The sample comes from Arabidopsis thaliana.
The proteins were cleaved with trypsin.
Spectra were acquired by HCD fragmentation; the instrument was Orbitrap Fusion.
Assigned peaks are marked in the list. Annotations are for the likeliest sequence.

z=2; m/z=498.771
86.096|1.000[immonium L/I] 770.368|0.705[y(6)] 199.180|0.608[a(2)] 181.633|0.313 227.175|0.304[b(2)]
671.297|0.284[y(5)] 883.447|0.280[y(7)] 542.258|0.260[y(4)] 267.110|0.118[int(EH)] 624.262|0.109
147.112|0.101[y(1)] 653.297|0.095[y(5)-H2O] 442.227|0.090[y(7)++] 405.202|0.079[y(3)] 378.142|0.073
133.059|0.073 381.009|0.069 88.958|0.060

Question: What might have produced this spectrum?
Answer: ILVEHEEK
Confidence: 98%

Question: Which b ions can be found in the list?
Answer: b2.

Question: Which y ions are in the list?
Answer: y1, y3, y4, y5, y6 and y7.

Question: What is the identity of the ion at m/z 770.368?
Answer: You are looking at y(6) at m/z 770.368, which corresponds to the last 6 residues (VEHEEK), charge 1+.